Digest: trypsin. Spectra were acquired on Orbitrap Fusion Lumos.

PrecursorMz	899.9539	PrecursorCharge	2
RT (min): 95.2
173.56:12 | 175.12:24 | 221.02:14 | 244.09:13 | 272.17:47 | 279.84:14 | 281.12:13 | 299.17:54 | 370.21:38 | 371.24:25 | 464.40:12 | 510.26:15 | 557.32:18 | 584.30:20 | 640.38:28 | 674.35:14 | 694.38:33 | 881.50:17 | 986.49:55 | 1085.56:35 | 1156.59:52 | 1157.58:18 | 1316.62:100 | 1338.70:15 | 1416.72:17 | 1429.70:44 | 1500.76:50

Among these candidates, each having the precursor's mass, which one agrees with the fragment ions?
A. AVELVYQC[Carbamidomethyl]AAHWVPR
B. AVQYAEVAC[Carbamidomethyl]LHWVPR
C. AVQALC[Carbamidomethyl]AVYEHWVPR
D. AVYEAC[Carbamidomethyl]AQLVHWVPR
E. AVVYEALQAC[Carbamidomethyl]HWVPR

Answer: C
b and y ions matched: 5 for A, 7 for B, 13 for C, 5 for D and 5 for E.

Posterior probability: 99%
Fragment assignments:
y1: 175.12
y2: 272.17
b3: 299.17
b4: 370.21
y3: 371.24
y4: 557.32
y5: 694.38
y7: 986.49
y8: 1085.56
y9: 1156.59
y10: 1316.62
y11: 1429.70
y12: 1500.76